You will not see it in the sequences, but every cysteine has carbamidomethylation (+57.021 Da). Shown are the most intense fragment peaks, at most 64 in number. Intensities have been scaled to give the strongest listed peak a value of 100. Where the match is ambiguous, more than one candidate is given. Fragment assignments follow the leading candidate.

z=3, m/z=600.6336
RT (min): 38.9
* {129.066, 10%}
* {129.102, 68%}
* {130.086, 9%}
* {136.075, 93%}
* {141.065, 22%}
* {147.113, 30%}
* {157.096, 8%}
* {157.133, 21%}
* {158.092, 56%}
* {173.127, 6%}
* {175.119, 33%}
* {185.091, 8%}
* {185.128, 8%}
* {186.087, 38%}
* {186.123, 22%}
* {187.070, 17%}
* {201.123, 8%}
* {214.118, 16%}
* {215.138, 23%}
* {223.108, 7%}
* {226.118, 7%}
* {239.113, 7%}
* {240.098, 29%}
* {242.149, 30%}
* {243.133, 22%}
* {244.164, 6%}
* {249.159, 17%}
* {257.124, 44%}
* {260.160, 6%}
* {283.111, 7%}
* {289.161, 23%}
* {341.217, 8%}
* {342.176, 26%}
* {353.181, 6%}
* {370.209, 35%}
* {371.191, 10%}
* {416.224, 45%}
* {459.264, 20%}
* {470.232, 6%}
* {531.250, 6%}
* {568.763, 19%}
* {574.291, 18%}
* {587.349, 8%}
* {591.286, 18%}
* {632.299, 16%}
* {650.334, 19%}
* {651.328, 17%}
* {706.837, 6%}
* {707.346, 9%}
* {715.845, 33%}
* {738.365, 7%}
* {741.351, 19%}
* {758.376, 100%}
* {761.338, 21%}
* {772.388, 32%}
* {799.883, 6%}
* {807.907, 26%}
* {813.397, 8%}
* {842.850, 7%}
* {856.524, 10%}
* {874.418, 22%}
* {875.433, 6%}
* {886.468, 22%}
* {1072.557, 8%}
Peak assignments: 758.376 y7, 886.468 y8 +K, 651.328 y12++, 715.845 y13++ +E, 772.388 y14++ +I, 807.907 y15++ +A, 186.087 b2 +NA, 257.124 b3 +A, 370.209 b4 +I, 741.351 y7-NH3, 706.837 y13-H2O++, 239.113 b3-H2O, 240.098 b3-NH3, 353.181 b4-NH3, 158.092 a2
Ranking:
1) NAAIENDSVKPTRPSSN [probable, 90%]
PTMs: none
Theoretical neutral mass: 1798.8810 Da
Mass error: -1.1 ppm
Bond coverage: 6 of 16
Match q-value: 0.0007
Cleavage: one end was not made by the enzyme
Order not shown by the fragments: N1-A2, N6-V9, P11-N17

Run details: Organism of origin: Mus musculus. Conditions of this sample: strain: Pkd1 flox/flox; Pax8rtTA; TetOCre; material: primary kidney cell culture; extract: anti-Anks3 immunoprecipitate, 75 kDa gel band. Digest: trypsin. Analysis was carried out on Q Exactive Plus.